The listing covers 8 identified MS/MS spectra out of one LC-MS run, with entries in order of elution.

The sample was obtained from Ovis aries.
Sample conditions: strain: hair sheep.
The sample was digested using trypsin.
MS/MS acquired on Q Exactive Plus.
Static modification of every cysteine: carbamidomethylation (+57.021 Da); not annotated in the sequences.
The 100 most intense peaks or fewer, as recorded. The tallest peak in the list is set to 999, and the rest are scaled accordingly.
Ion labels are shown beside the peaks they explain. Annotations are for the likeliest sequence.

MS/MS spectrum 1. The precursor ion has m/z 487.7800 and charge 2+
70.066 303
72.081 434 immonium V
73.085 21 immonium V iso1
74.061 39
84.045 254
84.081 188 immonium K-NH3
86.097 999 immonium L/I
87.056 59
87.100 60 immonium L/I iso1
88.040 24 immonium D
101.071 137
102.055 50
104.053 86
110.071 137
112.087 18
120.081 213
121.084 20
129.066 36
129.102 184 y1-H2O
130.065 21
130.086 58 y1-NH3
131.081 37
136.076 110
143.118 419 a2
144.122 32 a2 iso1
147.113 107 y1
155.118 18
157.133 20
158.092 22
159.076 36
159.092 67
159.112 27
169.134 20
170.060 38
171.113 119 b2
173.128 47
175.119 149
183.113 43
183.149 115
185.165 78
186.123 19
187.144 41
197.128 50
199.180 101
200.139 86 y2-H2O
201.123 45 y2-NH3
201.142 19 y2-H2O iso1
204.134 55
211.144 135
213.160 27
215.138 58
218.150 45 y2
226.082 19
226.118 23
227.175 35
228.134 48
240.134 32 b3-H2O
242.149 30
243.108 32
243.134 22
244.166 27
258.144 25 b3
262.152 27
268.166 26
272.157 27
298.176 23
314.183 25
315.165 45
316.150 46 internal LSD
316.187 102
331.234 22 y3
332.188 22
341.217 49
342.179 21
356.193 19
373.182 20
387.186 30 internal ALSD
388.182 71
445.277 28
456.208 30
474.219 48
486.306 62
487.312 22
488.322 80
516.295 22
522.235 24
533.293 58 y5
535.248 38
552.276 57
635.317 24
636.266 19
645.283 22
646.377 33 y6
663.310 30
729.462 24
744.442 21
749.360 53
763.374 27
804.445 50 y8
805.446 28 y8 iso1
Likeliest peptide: AVSALSDIAK (fairly confident, 95%)
Elemental formula: C42H75N11O15
Calculated mass: 973.5444 Da
Mass error: +1.1 ppm

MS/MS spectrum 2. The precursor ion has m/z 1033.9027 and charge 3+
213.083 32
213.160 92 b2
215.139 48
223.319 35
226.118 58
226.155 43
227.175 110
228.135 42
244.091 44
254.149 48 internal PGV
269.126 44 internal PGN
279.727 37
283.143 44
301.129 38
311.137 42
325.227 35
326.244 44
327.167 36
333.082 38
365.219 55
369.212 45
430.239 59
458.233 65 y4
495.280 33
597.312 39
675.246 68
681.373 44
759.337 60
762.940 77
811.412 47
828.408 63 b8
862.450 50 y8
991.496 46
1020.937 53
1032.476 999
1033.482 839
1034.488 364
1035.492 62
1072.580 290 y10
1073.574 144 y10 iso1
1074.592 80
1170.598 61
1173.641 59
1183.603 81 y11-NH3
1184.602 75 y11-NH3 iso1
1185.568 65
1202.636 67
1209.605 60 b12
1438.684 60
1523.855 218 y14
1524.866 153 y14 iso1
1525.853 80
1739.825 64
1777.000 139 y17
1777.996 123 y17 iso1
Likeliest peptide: VLTDPQSSPGNLLPGVPLIQPLSGFISSHK picked at isotope +1 (fairly confident, 90%)
Elemental formula: C141H228N36O42
Calculated mass: 3097.6812 Da

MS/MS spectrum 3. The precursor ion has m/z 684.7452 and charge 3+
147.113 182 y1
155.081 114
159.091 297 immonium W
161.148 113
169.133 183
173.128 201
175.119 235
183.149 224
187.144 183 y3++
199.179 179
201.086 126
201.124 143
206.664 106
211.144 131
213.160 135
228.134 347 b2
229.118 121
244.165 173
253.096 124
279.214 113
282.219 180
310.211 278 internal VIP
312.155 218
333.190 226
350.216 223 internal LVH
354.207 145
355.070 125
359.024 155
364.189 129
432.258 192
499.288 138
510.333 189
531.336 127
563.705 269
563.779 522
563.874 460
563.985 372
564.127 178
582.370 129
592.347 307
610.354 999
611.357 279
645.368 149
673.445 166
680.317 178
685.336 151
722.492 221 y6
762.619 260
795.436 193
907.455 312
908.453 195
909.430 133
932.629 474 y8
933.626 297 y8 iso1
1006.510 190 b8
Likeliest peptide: VQLWQHDVIPILVHLLK picked at isotope +1 (confident, 99%)
Elemental formula: C99H159N25O22
Calculated mass: 2050.2092 Da

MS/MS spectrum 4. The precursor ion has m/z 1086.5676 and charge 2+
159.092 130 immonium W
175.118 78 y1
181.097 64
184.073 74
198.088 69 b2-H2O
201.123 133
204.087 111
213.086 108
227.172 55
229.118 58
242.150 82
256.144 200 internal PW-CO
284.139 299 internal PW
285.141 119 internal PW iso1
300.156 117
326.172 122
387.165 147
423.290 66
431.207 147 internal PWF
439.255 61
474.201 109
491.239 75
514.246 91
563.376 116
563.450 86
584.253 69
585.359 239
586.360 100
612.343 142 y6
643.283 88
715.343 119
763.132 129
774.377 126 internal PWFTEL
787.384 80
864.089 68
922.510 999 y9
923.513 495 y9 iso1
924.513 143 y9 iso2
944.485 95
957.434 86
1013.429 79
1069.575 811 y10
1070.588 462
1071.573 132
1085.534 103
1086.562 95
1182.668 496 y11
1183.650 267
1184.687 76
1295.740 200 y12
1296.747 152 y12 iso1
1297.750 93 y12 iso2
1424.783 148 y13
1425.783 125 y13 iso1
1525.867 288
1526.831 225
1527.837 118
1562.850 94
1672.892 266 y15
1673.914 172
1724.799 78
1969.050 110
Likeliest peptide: NTPWFTELLFPVNPSVGPR picked at isotope +1 (confident, 99%)
Elemental formula: C103H151N25O27
Calculated mass: 2170.1211 Da

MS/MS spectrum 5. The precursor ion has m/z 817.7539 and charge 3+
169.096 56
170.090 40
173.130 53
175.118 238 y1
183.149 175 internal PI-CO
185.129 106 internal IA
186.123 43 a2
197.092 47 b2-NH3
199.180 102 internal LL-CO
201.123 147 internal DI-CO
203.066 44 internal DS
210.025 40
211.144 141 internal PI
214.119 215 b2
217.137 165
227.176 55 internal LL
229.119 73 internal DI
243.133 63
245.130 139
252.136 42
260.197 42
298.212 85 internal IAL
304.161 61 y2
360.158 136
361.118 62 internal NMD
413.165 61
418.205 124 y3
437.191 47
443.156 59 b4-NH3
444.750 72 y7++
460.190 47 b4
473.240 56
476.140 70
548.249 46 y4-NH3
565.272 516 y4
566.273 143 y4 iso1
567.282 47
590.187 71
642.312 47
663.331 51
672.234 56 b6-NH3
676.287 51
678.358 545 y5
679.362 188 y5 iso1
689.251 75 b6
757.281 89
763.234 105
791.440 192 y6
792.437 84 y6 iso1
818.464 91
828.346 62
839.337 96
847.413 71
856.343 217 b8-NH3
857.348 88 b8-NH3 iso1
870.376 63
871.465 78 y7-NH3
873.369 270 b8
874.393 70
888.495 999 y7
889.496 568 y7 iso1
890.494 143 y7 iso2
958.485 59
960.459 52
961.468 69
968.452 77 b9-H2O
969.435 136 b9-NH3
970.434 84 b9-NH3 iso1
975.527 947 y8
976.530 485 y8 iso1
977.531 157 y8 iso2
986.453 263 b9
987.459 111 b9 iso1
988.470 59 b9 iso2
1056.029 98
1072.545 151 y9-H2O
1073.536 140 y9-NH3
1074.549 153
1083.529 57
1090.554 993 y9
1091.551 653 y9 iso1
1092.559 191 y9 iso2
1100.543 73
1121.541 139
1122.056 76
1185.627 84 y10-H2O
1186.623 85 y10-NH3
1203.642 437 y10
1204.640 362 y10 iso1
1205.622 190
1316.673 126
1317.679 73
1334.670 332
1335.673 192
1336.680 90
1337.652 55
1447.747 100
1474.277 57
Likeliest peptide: VNMDNDIALLM(+15.99)LDSPIIFNER picked at isotope +2 (fairly confident, 90%)
Elemental formula: C106H173N27O35S2
Calculated mass: 2448.2029 Da

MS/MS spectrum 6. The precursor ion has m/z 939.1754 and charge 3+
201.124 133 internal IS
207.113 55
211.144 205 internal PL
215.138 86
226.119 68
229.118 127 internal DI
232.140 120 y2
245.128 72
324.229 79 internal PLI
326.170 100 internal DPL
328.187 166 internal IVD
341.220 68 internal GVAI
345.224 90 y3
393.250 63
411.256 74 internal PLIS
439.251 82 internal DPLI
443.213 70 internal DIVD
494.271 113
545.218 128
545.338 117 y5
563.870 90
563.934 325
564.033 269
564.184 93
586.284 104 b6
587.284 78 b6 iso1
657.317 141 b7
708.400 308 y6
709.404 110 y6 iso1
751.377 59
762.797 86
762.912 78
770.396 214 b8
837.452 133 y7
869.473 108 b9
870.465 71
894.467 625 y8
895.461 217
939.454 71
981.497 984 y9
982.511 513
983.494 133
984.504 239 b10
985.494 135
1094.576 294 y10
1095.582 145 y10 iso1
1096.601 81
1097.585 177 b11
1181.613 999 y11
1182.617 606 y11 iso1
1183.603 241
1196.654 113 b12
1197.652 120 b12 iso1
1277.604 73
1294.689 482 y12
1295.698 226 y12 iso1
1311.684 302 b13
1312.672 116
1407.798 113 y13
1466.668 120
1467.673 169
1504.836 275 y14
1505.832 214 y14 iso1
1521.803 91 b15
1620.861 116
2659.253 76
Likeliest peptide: ADKN(+0.98)GVAIVDIVDPLISLSGEYSIIGR (fairly confident, 90%)
Elemental formula: C125H207N31O42
Calculated mass: 2814.5015 Da
Mass error: +1.0 ppm

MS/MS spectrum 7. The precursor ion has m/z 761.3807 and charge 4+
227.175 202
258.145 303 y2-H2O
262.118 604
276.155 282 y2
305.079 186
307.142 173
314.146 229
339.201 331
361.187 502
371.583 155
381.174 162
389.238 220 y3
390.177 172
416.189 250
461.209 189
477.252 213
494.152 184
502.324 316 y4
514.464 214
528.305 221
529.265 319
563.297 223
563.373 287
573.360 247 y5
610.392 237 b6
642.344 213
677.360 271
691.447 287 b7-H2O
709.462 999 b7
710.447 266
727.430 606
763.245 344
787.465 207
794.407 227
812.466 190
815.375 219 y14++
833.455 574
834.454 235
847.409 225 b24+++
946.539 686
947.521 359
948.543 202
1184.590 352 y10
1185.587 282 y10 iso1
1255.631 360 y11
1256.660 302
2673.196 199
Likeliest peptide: KPLIASVPSTAESMCDVAEDMVHAILEK picked at isotope +1 (fairly confident, 90%)
Elemental formula: C130H217N33O44S3
Calculated mass: 3040.4919 Da

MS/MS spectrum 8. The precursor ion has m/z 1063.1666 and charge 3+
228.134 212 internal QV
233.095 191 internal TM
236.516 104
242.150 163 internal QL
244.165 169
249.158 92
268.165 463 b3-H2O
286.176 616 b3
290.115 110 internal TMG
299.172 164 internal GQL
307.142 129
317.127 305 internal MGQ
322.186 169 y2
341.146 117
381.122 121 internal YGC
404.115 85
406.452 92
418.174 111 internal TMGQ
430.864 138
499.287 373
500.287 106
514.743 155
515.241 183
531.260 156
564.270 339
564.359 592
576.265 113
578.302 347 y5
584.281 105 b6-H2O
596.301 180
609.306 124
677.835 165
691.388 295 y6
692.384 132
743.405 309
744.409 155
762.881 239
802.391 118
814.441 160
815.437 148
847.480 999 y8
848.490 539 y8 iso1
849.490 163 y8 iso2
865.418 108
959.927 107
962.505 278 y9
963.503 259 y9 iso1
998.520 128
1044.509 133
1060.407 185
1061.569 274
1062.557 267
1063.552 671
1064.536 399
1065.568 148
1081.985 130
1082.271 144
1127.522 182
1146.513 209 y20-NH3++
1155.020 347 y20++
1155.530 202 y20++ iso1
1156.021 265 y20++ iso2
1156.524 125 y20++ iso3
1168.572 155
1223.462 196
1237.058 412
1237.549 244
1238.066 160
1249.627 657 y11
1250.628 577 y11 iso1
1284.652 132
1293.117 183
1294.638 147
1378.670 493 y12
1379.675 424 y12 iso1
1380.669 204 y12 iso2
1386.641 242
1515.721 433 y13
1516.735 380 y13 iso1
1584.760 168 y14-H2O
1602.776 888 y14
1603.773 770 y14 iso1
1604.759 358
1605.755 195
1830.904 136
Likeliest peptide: AITMGQLYGCFDQVSHEWTDGVLANAFR picked at isotope +1 (fairly confident, 90%)
Elemental formula: C141H208N38O43S2
Calculated mass: 3185.4699 Da